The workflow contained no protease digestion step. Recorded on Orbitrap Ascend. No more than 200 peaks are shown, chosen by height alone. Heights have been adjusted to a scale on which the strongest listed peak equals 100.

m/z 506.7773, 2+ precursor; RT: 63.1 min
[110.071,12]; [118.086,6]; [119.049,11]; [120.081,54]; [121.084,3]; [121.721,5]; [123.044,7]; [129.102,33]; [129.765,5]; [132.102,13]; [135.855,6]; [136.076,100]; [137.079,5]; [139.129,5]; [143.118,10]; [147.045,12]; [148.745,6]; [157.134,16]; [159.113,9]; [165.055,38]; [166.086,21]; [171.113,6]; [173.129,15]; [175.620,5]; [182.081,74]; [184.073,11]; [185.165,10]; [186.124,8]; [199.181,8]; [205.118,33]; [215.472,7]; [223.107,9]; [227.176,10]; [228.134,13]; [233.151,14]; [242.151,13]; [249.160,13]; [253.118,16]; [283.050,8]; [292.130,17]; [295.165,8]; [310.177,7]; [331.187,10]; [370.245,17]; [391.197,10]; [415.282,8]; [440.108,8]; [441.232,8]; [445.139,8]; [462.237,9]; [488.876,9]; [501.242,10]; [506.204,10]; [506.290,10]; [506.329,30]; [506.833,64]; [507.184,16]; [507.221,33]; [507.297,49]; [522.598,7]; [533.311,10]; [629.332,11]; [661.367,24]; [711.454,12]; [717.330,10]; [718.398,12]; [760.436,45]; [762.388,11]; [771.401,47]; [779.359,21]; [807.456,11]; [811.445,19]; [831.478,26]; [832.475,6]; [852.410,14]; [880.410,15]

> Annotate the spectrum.
136.076 (imm. Y) | 137.079 (imm. Y M+1) | 182.081 (y1) | 186.124 (b2) | 253.118 (y2) | 331.187 (b6 2+) | 370.245 (b4) | 391.197 (int. YQV) | 462.237 (y4-H2O) | 533.311 (b5) | 661.367 (b6) | 760.436 (b7) | 831.478 (b8) | 832.475 (b8 M+1)

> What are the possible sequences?
GKALYQVAY (confidence 99%)